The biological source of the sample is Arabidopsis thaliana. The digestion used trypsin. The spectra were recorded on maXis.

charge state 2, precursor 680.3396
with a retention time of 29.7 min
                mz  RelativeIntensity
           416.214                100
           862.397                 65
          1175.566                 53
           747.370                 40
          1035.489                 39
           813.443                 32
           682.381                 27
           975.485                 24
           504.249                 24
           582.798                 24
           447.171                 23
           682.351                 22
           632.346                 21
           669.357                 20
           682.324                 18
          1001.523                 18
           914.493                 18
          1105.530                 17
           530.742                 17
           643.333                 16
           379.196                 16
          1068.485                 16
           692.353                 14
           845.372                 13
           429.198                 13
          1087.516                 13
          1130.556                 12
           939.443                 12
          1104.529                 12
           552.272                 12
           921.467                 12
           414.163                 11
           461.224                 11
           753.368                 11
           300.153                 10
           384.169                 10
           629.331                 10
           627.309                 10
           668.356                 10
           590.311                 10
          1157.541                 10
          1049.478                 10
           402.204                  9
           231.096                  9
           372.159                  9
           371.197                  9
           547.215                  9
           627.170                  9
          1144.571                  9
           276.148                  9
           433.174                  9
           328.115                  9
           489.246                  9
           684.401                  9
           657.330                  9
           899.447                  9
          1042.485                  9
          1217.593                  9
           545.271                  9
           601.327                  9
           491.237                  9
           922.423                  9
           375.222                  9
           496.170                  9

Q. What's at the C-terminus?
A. K = lysine.

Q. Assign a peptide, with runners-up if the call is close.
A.
  AASESTGLNLPGDK | near certain

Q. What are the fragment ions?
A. [(416.214, "y4"), (643.333, "y6"), (813.443, "y8"), (914.493, "y9"), (1001.523, "y10"), (1130.556, "y11"), (1217.593, "y12")]

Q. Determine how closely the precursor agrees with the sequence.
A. Against the calculated m/z of 680.3412, the error is -2.3 ppm.